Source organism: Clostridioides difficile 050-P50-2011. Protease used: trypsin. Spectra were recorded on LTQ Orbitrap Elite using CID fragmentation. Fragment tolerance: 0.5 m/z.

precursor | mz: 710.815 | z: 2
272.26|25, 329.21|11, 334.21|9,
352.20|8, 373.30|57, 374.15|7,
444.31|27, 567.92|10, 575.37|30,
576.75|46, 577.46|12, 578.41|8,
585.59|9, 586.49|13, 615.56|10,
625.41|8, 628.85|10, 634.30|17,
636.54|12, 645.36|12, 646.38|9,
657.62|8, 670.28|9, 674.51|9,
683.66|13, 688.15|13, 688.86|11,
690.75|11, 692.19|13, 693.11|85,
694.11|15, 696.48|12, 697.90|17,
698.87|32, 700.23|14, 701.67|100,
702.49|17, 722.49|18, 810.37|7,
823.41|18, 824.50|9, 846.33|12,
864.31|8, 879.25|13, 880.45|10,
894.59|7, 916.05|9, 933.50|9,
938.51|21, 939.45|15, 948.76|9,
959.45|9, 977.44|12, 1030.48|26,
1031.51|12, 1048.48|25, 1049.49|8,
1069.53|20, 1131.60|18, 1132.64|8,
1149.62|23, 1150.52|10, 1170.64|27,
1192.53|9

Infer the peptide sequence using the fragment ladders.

The neutral mass of the precursor (m/z 710.815, 2+) is 1419.615 Da.

y series | from C-terminus | start H2O + H+ (19.018):
y2 272.26: +253.24 = a gap, perhaps P + R
y3 373.30: +101.04 = T
y4 444.31: +71.01 = A
y5 575.37: +131.06 = M
y6 722.49: +147.12 = F
y7 823.41: +100.92 = T
y8 938.51: +115.10 = D
y9 1069.53: +131.02 = M
y10 1170.64: +101.11 = T
Step from the final y ion to the whole peptide (MH+): 249.98 = a gap, perhaps C + F, or C + M(+15.99), or H + L/I, or S + Y

b ions read from the N-terminal end; the starting point is a proton (1.007):
b? 352.20: +351.19 = residues left unassigned
b? 846.33: +494.13 = residues left unassigned
b? 977.44: +131.11 = M
b? 1048.48: +71.04 = A
b? 1149.62: +101.14 = T
Spacing between the final b ion and MH+ minus water: 252.99 = a gap, perhaps P + R

These steps get as far as [gap 249.98]TMDTFMAT[gap 253.24], leaving the gaps open.

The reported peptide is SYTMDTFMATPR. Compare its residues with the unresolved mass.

The gap of 249.98 is SY, calculated 250.095.
The gap of 253.24 is PR, calculated 253.154.
Peptide mass: 1419.616 Da (calculated).

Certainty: 99%
Fragment matches: 272.26 [y2] | 373.30 [y3] | 444.31 [y4] | 575.37 [y5] | 722.49 [y6] | 823.41 [y7] | 938.51 [y8] | 1069.53 [y9] | 1170.64 [y10] | 352.20 [b3] | 846.33 [b7] | 977.44 [b8] | 1048.48 [b9] | 1149.62 [b10] | 576.75 [y10-H2O++] | 334.21 [b3-H2O] | 959.45 [b8-H2O] | 1030.48 [b9-H2O] | 1131.60 [b10-H2O] | 701.67 [prec-H2O++] | 374.15 [y3 13C] | 824.50 [y7 13C] | 939.45 [y8 13C] | 1031.51 [b9-H2O 13C] | 1049.49 [b9 13C] | 1132.64 [b10-H2O 13C] | 1150.52 [b10 13C]